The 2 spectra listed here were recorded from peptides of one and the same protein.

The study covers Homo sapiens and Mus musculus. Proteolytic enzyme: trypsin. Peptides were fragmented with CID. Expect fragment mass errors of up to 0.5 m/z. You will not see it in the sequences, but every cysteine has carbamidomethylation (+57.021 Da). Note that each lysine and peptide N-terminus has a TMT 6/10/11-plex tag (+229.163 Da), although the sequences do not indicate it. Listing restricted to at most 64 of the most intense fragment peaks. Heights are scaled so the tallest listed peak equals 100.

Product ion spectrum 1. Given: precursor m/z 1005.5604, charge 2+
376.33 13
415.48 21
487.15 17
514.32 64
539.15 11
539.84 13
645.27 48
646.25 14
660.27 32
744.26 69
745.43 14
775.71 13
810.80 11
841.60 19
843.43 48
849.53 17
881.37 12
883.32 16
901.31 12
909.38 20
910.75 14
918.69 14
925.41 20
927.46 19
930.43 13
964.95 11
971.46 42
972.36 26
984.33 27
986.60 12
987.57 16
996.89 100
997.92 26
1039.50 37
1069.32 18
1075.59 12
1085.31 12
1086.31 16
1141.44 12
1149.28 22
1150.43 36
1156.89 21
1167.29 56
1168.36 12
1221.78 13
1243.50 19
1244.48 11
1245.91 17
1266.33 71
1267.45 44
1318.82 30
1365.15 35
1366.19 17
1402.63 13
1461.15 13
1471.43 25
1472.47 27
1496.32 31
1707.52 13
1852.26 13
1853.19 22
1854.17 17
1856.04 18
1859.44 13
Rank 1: GQVMVVQNASVEYK, very high, 99%
Interpreted peaks: 376.33 [y1], 514.32 [b3], 539.15 [y2], 645.27 [b4], 646.25 [b4 13C], 744.26 [b5], 745.43 [b5 13C], 843.43 [b6], 925.41 [y6], 971.46 [b7], 972.36 [b7 13C], 996.89 [precursor-H2O 2+], 1039.50 [y7], 1085.31 [b8], 1167.29 [y8], 1168.36 [y8 13C], 1243.50 [b10], 1244.48 [b10 13C], 1266.33 [y9], 1267.45 [y9 13C]

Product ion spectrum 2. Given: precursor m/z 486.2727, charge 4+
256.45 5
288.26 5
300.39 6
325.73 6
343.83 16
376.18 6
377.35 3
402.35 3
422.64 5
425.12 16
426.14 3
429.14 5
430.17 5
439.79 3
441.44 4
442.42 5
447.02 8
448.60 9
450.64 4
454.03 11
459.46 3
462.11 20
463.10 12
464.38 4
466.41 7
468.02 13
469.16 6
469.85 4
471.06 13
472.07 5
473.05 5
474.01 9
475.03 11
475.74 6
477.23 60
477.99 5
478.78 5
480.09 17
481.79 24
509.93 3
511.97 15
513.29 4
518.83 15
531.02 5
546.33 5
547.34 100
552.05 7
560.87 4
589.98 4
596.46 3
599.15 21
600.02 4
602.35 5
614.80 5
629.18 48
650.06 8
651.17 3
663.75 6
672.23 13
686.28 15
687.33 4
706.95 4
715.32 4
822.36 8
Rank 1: RPTPLEIGYSSSHLR, very high, 99%
Interpreted peaks: 343.83 [y6 2+], 425.12 [y3 or y7 2+], 462.11 [b6 2+], 481.79 [precursor-H2O 4+], 511.97 [y4], 518.83 [b7 2+], 547.34 [b8 2+], 599.15 [y5], 600.02 [y5 13C], 629.18 [b9 2+], 672.23 [b10 2+], 686.28 [y6], 687.33 [y6 13C]

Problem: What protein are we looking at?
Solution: Protein piccolo (Pclo, Q9QYX7, Mus musculus).